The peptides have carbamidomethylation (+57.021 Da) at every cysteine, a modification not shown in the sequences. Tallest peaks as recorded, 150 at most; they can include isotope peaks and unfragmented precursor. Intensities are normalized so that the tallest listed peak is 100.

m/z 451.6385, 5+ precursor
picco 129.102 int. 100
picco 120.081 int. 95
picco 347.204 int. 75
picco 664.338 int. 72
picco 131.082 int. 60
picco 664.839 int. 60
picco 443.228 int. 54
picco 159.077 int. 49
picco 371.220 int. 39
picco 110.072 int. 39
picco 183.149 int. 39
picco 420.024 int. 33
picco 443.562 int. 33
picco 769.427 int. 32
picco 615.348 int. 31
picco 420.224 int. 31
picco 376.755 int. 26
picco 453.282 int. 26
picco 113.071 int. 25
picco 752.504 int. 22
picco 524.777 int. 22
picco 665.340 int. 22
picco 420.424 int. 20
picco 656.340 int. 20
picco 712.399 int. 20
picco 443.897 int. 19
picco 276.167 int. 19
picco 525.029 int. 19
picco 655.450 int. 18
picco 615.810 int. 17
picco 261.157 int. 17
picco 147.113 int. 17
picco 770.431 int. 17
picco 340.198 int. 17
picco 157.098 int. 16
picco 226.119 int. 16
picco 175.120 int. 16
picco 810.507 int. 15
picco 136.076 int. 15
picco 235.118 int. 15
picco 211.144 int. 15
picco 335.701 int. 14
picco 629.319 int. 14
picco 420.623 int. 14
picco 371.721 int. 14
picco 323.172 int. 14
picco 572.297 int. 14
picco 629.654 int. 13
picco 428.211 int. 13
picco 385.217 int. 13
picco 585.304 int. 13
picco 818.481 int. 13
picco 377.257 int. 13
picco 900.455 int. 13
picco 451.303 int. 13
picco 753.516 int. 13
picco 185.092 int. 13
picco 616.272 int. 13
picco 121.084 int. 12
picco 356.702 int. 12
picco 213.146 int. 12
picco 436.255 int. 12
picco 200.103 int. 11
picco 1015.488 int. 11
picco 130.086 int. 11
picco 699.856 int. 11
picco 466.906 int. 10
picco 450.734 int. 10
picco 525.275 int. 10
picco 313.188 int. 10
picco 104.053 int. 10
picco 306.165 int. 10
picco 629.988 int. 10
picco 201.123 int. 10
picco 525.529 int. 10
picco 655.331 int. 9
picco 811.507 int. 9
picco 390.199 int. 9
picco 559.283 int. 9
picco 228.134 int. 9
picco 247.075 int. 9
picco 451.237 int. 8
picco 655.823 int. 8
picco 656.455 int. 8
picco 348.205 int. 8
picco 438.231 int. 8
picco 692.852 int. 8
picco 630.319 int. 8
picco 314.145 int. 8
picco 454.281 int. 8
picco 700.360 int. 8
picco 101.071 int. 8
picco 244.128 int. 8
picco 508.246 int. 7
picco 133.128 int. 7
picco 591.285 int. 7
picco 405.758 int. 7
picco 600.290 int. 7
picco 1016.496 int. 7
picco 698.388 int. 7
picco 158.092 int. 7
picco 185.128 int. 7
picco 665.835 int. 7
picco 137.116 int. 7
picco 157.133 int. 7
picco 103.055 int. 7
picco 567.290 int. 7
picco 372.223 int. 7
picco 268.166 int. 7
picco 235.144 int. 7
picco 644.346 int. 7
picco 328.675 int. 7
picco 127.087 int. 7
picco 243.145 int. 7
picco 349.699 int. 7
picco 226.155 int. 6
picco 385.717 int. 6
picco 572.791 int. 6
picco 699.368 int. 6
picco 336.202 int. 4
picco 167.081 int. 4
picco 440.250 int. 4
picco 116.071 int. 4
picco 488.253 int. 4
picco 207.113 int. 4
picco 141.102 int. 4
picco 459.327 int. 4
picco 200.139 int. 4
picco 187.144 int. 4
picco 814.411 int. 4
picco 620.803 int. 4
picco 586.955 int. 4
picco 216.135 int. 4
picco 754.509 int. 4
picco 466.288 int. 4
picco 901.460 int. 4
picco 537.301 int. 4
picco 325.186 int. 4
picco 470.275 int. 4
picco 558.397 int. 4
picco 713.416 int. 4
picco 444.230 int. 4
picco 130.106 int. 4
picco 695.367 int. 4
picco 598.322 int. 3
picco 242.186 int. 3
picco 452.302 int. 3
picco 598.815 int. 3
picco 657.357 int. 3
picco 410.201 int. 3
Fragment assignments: y1 (147.113); y2 (261.157); y2++ (131.082); y3 (390.199); y5 (615.348); y6 (712.399); y6++ (356.702); y7 (769.427); y7++ (385.217); y8 (900.455); y9 (1015.488); y9++ (508.246); y10++ (572.297); y11++ (615.810); y12++ (664.338); y12+++ (443.228); y13++ (699.856); y13+++ (466.906); y17+++ (629.319); y19+++ (699.368); y19^5 (420.024); b2 (159.077); y1-H2O (129.102); y1-NH3 (130.086); y2-H2O (243.145); y2-NH3 (244.128); y5-NH3 (598.322); y6-NH3 (695.367); y12-H2O++ (655.331); y12-NH3++ (655.823); b6-NH3++ (306.165); b8-NH3++ (420.224); a3 (228.134); int PSK (313.188); int PSKD (428.211); int IKMD (488.253); int PIKMD (585.304); int PSKDMG (616.272); int PIKMDL (698.388); Imm-M (104.053); y1-H2O isotope (130.106); y7++ isotope (385.717); y12+++ isotope (443.562); y12+++ 2nd isotope (443.897); y12+++ 3rd isotope (444.230); y17+++ isotope (629.654); y17+++ 2nd isotope (629.988); y17+++ 3rd isotope (630.319); y12++ isotope (664.839); y12++ 2nd isotope (665.340); y13++ isotope (700.360); y7 isotope (770.431); y8 isotope (901.460); y9 isotope (1016.496)
Top candidate: ASPIKMDLAPSKDMGPPKENK, 99%
Theoretical neutral mass: 2253.1497 Da | Bond coverage: 14 of 20 | Source protein: Microtubule-associated protein 4 (MAP4, P27816) | Organism: Homo sapiens | Order not shown by the fragments: A1-S2, P3-I4, K5-L8, P17-K18

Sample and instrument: organism=Homo sapiens. The sample: extract: whole proteome; method: triplex SILAC (light/medium/heavy), basic reversed-phase fractionation, Q Exactive; silac mix: light DMSO, medium lenalidomide 1 uM, heavy lenalidomide 10 uM; fraction: 06. Protease: trypsin. These are HCD spectra.